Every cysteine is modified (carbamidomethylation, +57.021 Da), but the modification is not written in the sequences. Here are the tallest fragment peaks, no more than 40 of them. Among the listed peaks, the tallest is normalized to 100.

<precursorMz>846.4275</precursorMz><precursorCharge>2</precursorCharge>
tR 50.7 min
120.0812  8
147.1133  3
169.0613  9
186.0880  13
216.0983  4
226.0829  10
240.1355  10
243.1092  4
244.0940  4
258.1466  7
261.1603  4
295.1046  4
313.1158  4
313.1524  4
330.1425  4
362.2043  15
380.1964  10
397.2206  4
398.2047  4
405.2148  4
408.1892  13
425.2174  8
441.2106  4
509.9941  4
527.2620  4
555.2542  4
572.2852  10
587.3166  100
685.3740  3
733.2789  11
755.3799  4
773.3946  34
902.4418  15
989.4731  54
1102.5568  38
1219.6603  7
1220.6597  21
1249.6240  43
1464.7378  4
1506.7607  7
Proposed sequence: GQGSLFLSQ(deam)WPQSQK
Assignment confidence: 99%
Modifications: deamidation on Q9
Elemental formula: C76H114N20O24
Theoretical neutral mass: 1690.8315 Da
Bond coverage: 11 of 14
Source protein: Uncharacterized protein C1orf94 (C1orf94, Q6P1W5)
Organism: Homo sapiens
Measured neutral mass: 1690.840 Da
Stretches of unproven order: G1-Q2, P11-Q12, S13-Q14
Annotated peaks:
- 120.08: imm(F)
- 147.11: y1
- 169.06: b2-NH3
- 186.09: b2
- 216.10: int QS
- 226.08: b3-NH3
- 243.11: b3
- 258.15: y2-NH3
- 261.16: int LF
- 313.12: b4-NH3
- 313.15: int PQS
- 330.14: b4
- 362.20: y3
- 405.21: int GSLF
- 425.22: b5-H2O
- 441.21: int PQSQ
- 572.29: b6-H2O
- 587.32: y5
- 685.37: b7-H2O
- 755.38: y6-H2O
- 773.39: y6
- 902.44: y7
- 989.47: y8
- 1102.56: y9
- 1249.62: y10
- 1506.76: y13

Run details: Sampled organism(s): Homo sapiens. Protease used: trypsin. Fragmentation type: HCD.